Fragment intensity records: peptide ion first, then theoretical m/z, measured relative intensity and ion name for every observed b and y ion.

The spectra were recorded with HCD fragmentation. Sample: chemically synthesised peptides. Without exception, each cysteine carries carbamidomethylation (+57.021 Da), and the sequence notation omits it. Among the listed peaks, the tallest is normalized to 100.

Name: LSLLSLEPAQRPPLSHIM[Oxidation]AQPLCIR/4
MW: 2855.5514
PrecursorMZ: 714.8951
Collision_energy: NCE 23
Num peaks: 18
175.119 1 y1
201.123 14 b2
314.207 17 b3
427.292 10 b4
514.324 3 b5
559.296 1 y9++
627.408 1 b6
658.370 3 y5
701.043 24 y18+++
744.058 19 y19+++
781.752 24 y20+++
810.763 100 y21+++
824.937 2 y14++
848.458 43 y22+++
886.152 16 y23+++
915.163 11 y24+++
1004.502 1 y8
1051.062 3 y18++

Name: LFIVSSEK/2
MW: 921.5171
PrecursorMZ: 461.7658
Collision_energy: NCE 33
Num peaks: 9
147.113 14 y1
261.160 51 b2
276.155 8 y2
363.187 16 y3
374.244 3 b3
450.219 50 y4
549.288 57 y5
662.372 100 y6
809.440 30 y7

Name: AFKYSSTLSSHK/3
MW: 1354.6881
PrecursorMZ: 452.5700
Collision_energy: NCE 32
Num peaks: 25
147.113 21 y1
219.113 9 b2
229.622 4 y4++
284.172 33 y2
286.164 5 y5++
336.687 2 y6++
347.208 3 b3
371.204 24 y3
380.203 2 y7++
423.719 2 y8++
458.236 100 y4
493.253 2 b9++
505.251 5 y9++
510.271 9 b4
569.299 27 y10++
571.320 57 y5
597.303 9 b5
605.299 2 b11++
642.833 7 y11++
672.367 18 y6
684.335 8 b6
759.400 11 y7
785.383 11 b7
846.432 20 y8
1009.495 23 y9

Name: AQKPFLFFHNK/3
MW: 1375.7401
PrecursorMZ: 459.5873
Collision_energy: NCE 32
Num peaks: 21
110.071 64 immonium H
147.113 25 y1
199.611 6 y3++
200.103 47 b2
261.156 87 y2
273.145 9 y4++
328.198 7 b3
346.679 20 y5++
398.215 94 y3
403.221 4 y6++
476.756 4 y7++
525.282 37 y8++
545.283 93 y4
572.319 40 b5
589.329 21 y9++
685.403 28 b6
692.352 100 y5
805.436 49 y6
832.472 6 b7
952.504 26 y7
1049.557 47 y8

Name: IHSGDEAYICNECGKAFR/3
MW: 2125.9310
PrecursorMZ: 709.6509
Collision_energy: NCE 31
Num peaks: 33
175.119 13 y1
251.150 98 b2
322.187 11 y2
338.182 14 b3
355.659 1 b7++
369.689 7 y6++
393.224 27 y3
434.211 5 y7++
437.190 5 b8++
491.232 6 y8++
510.231 8 b5
521.319 4 y4
571.247 31 y9++
578.341 22 y5
627.790 18 y10++
639.273 9 b6
710.310 100 b7
738.372 37 y6
744.840 9 y12++
809.361 10 y13++
866.875 4 y14++
867.414 23 y7
873.374 47 b8
895.385 16 y15++
938.901 79 y16++
981.457 39 y8
986.458 11 b9
1007.431 3 y17++
1141.488 75 y9
1146.488 1 b10
1254.572 25 y10
1417.635 11 y11
1488.672 2 y12

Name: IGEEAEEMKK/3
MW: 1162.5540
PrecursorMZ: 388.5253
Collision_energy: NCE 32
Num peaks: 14
147.113 94 y1
171.113 32 b2
203.628 4 y3++
275.208 79 y2
300.155 5 b3
368.189 13 y6++
406.248 65 y3
432.710 8 y7++
497.232 2 y8++
525.742 23 y9++
535.291 53 y4
664.333 56 y5
735.371 100 y6
864.413 76 y7

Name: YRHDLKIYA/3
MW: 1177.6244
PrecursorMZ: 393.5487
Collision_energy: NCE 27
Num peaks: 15
229.119 36 b3++
253.118 36 y2
286.632 68 b4++
320.172 23 b2
343.174 7 b5++
407.222 83 b6++
457.231 23 b3
463.764 100 b7++
494.297 19 y4
508.288 9 y8++
545.296 31 b8++
572.258 60 b4
607.381 15 y5
685.342 55 b5
813.437 33 b6

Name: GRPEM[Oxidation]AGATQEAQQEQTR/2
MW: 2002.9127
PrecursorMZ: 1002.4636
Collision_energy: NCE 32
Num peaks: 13
175.119 68 y1
214.130 89 b2
404.225 48 y3
440.225 40 b4
860.422 100 y7
895.902 56 y16++
1117.523 39 y9
1144.505 30 b11
1218.571 46 y10
1343.601 34 b13
1346.630 81 y12
1417.667 66 y13
1600.702 34 b15

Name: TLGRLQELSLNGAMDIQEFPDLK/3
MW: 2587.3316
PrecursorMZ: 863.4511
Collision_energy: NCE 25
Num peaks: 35
147.113 17 y1
215.139 10 b2
260.197 21 y2
310.176 9 y5++
456.269 9 b8++
472.277 100 y4
495.269 10 y8++
499.785 12 b9++
556.327 12 b10++
613.349 10 b11++
618.302 9 y10++
619.345 49 y5
641.859 48 b12++
669.404 21 b6
677.378 26 b13++
742.898 15 b14++
748.388 41 y6
798.447 24 b7
800.412 34 b15++
839.411 12 y15++
876.446 64 y7
911.531 50 b8
985.504 26 b18++
989.530 31 y8
998.563 34 b9
1104.557 62 y9
1107.565 14 b20++
1111.647 24 b10
1187.607 11 y21++
1225.690 15 b11
1235.598 56 y10
1282.711 11 b12
1306.635 14 y11
1363.656 17 y12
1477.699 13 y13

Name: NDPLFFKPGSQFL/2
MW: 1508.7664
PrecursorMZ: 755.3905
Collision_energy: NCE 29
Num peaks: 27
132.102 6 y1
230.077 40 b2
279.170 39 y2
327.130 52 b3
407.229 3 y3
440.214 25 b4
480.253 2 b8++
494.261 1 y4
535.787 2 y9++
551.282 1 y5
587.282 27 b5
592.329 1 y10++
616.309 2 b11++
640.856 92 y11++
648.335 100 y6
689.843 2 b12++
698.369 2 y12++
734.351 16 b6
776.430 45 y7
862.446 1 b7
923.499 67 y8
1016.520 1 b9
1070.567 84 y9
1103.552 2 b10
1183.651 20 y10
1231.611 8 b11
1280.704 26 y11

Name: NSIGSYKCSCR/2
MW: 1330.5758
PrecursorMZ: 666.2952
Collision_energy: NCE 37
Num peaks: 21
175.119 11 y1
202.082 53 b2
315.166 12 b3
335.150 5 y2
355.657 6 y5++
372.188 2 b4
422.182 13 y3
437.189 5 y6++
459.220 1 b5
480.705 7 y7++
509.216 22 y8++
565.758 12 y9++
582.212 43 y4
609.274 8 y10++
622.283 1 b6
710.307 30 y5
873.371 20 y6
960.403 21 y7
1017.424 100 y8
1130.508 15 y9
1217.540 2 y10

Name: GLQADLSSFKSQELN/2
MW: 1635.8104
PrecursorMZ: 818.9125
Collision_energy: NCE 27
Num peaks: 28
133.061 13 y1
171.113 31 b2
246.145 20 y2
299.171 100 b3
370.208 35 b4
375.187 8 y3
485.235 42 b5
524.277 3 b10++
590.278 4 y5
598.320 55 b6
631.822 8 b12++
685.352 24 b7
696.344 47 b13++
718.373 30 y6
733.860 5 y13++
752.886 15 b14++
772.384 8 b8
865.441 23 y7
919.452 11 b9
952.473 44 y8
1039.505 90 y9
1047.547 7 b10
1134.579 11 b11
1152.589 33 y10
1262.638 23 b12
1267.616 41 y11
1338.654 40 y12
1391.680 41 b13